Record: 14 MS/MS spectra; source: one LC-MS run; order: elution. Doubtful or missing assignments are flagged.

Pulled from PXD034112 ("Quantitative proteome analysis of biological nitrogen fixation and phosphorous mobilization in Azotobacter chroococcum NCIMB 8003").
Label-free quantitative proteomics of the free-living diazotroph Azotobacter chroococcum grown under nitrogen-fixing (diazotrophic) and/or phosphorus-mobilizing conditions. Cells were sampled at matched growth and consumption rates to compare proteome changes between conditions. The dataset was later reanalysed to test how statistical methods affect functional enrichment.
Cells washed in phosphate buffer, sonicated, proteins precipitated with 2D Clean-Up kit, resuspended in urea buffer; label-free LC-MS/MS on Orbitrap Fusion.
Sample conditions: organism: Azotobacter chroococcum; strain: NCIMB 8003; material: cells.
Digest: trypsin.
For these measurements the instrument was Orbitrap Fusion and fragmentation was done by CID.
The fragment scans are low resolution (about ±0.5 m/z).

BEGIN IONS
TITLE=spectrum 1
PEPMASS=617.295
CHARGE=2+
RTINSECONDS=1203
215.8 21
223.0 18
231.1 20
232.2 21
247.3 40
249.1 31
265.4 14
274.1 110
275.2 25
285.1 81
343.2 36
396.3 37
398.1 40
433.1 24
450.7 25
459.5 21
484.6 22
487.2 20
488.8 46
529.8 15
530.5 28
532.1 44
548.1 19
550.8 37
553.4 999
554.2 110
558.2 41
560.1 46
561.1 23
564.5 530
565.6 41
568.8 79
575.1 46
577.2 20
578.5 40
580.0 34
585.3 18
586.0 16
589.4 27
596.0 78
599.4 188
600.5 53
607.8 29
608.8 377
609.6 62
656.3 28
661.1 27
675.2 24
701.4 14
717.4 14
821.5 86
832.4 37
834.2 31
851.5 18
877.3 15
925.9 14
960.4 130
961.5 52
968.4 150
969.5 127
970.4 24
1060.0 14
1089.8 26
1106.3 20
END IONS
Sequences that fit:
1) KHFC(cam)EEEVR (95%)
Peak assignments:
553.4,y(8)++
968.4,y(7)
960.4,b(7)
274.1,y(2)
821.5,y(6)
961.5,b(7) 13C
532.1,y(4)
396.3,b(3)-NH3
249.1,b(2)-NH3
661.1,y(5)

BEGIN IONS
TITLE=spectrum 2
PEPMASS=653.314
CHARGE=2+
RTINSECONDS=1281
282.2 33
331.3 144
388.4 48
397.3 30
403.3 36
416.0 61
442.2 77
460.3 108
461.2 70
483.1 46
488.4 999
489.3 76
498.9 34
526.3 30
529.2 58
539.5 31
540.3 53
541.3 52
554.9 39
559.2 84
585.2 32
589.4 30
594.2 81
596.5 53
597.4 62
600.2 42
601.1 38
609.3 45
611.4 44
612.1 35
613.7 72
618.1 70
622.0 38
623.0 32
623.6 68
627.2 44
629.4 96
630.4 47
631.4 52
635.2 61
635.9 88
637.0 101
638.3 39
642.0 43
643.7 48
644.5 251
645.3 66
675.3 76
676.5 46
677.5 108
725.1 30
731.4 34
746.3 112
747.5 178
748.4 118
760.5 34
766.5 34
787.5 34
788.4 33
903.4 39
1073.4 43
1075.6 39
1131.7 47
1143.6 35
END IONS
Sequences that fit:
1) SQDGLTEDERR (70%)
2) another sequence or form (30%)
Peak assignments:
488.4,y(8)++
644.5,prec-H2O++
331.3,y(2) or b(3)
460.3,y(3)
442.2,y(3)-H2O
388.4,b(4)
1131.7,b(10)
731.4,b(7)

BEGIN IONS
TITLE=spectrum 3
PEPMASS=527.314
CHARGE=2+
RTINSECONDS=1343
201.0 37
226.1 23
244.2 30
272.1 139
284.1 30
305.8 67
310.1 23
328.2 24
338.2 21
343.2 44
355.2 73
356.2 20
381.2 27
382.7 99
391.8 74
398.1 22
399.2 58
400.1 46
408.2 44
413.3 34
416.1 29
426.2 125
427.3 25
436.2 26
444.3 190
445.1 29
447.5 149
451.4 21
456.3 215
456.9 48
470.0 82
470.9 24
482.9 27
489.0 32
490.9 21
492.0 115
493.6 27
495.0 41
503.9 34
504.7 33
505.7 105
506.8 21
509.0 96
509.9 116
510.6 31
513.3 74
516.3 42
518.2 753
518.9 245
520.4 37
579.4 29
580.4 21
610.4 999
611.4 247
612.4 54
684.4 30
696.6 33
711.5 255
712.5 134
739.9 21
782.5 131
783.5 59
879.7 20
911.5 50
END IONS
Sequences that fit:
1) AAEATPPIKR (98%)
Peak assignments:
610.4,y(5)
518.2,prec-H2O++
711.5,y(6)
611.4,y(5) 13C
456.3,y(8)++
444.3,b(5)
447.5,y(8)-H2O++
272.1,b(3)
712.5,y(6) 13C
782.5,y(7)
426.2,b(5)-H2O
492.0,y(9)++
513.3,y(4)
305.8,y(5)++
783.5,y(7) 13C
911.5,y(8)
343.2,b(4)
244.2,a(3)
445.1,b(5) 13C
427.3,b(5)-H2O 13C

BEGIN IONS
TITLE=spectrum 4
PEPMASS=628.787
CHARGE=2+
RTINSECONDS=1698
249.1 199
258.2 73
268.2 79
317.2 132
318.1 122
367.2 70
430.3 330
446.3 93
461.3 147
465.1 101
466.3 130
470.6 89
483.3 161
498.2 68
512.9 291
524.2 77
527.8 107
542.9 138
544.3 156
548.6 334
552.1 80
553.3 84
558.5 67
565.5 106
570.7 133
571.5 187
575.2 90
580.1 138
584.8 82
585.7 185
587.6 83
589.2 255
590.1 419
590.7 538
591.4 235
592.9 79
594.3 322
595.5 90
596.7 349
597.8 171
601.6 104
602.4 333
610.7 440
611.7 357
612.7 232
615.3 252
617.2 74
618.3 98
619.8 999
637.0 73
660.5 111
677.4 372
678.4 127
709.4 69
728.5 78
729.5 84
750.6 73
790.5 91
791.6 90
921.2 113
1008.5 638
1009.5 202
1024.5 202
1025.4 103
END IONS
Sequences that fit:
1) TM(ox)SMLESGQEK (85%)
2) another sequence or form (15%)
Peak assignments:
619.8,prec-H2O++
1008.5,y(9)
677.4,y(6)
548.6,y(5)
1009.5,y(9) 13C
249.1,b(2)
461.3,y(4)
580.1,b(5)
678.4,y(6) 13C
790.5,y(7)
552.1,a(5)
258.2,y(2)-H2O
709.4,b(6)

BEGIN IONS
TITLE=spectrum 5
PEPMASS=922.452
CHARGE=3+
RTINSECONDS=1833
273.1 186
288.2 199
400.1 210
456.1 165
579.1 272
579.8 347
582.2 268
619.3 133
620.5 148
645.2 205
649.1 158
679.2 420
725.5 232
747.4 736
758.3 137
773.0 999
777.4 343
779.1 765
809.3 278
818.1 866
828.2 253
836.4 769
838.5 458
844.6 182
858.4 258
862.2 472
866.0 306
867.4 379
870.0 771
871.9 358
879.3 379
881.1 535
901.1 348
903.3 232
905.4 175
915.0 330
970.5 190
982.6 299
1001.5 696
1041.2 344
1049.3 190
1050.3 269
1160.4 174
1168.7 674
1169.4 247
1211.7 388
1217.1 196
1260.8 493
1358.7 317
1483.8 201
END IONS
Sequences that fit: unidentified

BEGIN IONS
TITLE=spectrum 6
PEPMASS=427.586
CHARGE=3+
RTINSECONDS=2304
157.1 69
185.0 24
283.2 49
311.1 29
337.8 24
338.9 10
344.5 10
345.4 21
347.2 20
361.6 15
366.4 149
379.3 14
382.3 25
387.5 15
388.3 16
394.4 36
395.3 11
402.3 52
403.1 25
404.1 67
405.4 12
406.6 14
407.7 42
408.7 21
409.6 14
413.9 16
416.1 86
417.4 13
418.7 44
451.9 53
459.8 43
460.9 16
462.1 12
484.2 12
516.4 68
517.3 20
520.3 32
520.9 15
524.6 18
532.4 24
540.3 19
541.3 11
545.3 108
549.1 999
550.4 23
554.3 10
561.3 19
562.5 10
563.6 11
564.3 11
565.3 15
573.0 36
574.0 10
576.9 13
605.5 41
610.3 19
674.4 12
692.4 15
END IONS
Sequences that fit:
1) AIGHVRDMLLR (85%)
2) another sequence or form (15%)
Peak assignments:
549.1,y(9)++
366.4,b(7)-H2O++ or y(9)+++
451.9,y(7)++
402.3,y(6)++
605.5,y(10)++
520.3,y(8)++
185.0,b(2)
532.4,y(4)

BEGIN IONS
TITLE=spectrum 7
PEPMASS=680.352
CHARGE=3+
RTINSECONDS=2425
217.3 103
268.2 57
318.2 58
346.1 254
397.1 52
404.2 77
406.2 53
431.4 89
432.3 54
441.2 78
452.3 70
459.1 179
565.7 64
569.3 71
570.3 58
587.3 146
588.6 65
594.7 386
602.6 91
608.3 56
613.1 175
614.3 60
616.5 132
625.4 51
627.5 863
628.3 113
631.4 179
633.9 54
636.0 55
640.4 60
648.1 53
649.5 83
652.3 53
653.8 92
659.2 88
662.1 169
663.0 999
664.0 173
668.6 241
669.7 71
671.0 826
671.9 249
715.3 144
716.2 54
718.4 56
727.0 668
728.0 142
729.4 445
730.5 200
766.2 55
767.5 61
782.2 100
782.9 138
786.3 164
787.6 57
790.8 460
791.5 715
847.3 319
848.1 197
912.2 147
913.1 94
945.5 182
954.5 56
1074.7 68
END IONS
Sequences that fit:
1) TDEIQQAPQTADEAPRLR (90%)
Peak assignments:
663.0,y(12)++
627.5,y(11)++
727.0,y(13)++
790.8,y(14)++
847.3,y(15)++
346.1,b(3)
459.1,b(4)
786.3,b(7)
912.2,y(16)++
587.3,b(5)
715.3,b(6)
653.8,y(12)-H2O++
441.2,b(4)-H2O
569.3,b(5)-H2O
318.2,a(3)
716.2,b(6) 13C

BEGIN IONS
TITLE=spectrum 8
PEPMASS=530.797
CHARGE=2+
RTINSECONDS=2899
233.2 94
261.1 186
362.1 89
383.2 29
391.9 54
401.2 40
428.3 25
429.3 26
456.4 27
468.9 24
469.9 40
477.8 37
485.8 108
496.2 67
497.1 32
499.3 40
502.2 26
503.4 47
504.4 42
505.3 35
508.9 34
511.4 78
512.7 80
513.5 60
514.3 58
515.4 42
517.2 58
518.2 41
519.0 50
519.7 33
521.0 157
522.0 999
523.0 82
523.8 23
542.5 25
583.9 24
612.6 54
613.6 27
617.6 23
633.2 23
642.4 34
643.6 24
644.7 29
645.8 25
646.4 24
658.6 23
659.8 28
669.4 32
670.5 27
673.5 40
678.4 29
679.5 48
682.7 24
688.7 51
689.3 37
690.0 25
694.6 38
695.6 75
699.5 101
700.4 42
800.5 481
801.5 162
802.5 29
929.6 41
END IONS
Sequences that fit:
1) METGLPTLAK (35%)
2) another sequence or form (65%)
Peak assignments:
522.0,prec-H2O++
800.5,y(8)
261.1,b(2)
801.5,y(8) 13C
699.5,y(7)
233.2,a(2)
362.1,b(3)
511.4,y(5)-H2O
700.4,y(7) 13C
929.6,y(9)
401.2,b(4)-H2O
642.4,y(6)

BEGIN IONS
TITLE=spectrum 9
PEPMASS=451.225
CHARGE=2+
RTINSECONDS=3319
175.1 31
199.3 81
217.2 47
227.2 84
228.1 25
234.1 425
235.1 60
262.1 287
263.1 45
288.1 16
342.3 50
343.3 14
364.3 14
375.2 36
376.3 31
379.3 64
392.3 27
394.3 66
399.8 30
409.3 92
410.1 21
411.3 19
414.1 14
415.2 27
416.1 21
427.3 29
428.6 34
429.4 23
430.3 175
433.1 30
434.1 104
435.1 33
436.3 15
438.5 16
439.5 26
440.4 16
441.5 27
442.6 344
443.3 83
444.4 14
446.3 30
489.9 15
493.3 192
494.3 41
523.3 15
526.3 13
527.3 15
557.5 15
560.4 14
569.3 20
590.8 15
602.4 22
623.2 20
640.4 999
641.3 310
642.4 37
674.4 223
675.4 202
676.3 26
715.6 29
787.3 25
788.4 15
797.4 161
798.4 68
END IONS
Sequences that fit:
1) NFFNGFR (70%)
2) another sequence or form (30%)
Peak assignments:
640.4,y(5)
234.1,a(2)
442.6,prec-H2O++
641.3,y(5) 13C
262.1,b(2)
493.3,y(4)
409.3,b(3)
394.3,y(6)++
379.3,y(3)
494.3,y(4) 13C
175.1,y(1)
392.3,b(3)-NH3
410.1,b(3) 13C
523.3,b(4)

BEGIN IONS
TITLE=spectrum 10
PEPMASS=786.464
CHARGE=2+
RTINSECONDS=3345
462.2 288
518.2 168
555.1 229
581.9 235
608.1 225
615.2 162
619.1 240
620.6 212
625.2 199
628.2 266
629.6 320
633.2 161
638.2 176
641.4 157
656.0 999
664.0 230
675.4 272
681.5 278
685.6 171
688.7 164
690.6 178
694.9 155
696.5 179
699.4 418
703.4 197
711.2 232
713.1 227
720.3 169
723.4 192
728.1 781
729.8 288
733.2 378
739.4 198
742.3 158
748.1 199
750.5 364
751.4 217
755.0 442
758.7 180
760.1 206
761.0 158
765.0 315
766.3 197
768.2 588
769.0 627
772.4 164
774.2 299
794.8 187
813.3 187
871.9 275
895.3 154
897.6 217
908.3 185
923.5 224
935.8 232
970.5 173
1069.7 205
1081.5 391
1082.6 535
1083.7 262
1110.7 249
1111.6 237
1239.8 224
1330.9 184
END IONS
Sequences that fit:
1) IKLSIKDVAAAEASGV (95%)
Peak assignments:
656.0,b(13)++
728.1,b(15)++
699.4,b(14)++
774.2,y(9)
462.2,y(5)
675.4,y(8)
1110.7,b(11)
1239.8,b(12)
897.6,b(8)
1330.9,y(14)

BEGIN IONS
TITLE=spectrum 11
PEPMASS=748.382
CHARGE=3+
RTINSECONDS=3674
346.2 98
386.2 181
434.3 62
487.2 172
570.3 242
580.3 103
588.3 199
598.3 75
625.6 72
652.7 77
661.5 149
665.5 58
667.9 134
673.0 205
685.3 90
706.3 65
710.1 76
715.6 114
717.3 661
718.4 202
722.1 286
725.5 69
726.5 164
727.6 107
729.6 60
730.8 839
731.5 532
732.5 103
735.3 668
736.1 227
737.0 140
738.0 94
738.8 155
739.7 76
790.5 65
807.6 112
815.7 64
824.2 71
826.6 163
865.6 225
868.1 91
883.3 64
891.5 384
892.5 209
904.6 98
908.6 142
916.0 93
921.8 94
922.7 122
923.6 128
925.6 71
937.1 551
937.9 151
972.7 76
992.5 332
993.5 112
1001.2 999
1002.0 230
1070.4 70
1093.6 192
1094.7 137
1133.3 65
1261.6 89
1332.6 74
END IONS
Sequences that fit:
1) LEGAGSDIGVFSDEQIEAIHR (90%)
Peak assignments:
1001.2,y(19)++
937.1,y(17)++
673.0,y(11)++
1093.6,y(9)-NH3
908.6,y(16)++
1094.7,y(9)-NH3 13C
667.9,y(19)+++
807.6,y(14)++
972.7,y(18)++
725.5,b(8)-H2O

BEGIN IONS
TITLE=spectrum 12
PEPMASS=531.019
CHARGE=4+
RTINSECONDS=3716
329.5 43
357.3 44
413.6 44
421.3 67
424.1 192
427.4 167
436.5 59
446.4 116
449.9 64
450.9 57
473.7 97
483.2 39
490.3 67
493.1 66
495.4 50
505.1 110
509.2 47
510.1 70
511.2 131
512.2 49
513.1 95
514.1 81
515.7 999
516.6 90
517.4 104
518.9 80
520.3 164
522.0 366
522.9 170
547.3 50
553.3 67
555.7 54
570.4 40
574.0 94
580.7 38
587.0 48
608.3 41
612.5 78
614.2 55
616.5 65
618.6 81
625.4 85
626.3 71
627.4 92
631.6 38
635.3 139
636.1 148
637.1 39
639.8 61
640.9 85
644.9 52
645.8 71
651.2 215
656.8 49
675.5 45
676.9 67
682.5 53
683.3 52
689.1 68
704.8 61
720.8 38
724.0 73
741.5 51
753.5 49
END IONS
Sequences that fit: no confident match

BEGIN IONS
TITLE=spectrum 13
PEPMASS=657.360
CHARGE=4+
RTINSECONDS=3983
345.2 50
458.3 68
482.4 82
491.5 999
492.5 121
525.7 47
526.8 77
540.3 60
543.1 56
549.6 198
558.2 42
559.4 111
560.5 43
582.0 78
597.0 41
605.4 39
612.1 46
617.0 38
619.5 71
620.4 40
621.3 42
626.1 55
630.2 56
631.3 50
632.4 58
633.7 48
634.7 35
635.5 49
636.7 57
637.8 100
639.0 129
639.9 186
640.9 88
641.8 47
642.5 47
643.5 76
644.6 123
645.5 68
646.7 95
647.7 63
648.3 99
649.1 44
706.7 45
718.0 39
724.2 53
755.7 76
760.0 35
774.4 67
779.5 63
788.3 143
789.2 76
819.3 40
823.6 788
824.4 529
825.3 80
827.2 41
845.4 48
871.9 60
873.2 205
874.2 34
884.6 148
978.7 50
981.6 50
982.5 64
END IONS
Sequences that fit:
1) IGM(ox)RPEDAKVWFGAAPPDLTLVAR (90%)
Peak assignments:
491.5,y(9)++
823.6,b(15)++
549.6,b(15)+++
884.6,y(8)
788.3,b(14)++
559.4,y(5)
458.3,y(4)
345.2,y(3)
981.6,y(9)
560.5,y(5) 13C

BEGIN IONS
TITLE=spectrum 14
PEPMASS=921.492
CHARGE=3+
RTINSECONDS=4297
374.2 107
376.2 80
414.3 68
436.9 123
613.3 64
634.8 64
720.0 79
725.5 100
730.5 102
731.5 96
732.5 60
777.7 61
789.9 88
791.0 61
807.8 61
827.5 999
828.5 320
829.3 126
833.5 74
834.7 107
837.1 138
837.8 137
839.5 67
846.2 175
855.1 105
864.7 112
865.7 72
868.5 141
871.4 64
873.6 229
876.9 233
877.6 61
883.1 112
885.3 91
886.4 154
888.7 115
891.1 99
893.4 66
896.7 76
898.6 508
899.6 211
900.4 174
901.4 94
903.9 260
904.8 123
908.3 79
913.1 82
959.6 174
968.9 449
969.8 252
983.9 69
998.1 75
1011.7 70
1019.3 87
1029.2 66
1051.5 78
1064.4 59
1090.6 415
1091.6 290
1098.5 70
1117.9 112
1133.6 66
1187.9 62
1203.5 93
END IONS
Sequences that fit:
1) AC(cam)AYLLRELPEFNSSLAPSGQAVIR (90%)
Peak assignments:
827.5,y(8)
898.6,y(9)
968.9,b(17)++
1090.6,b(9)
828.5,y(8) 13C
1091.6,b(9) 13C
876.9,b(15)++
899.6,y(9) 13C
959.6,b(17)-H2O++ or b(8)-H2O
837.1,y(16)++
730.5,y(7)
1011.7,y(10)
1098.5,y(11)
414.3,y(8)++
1187.9,b(10)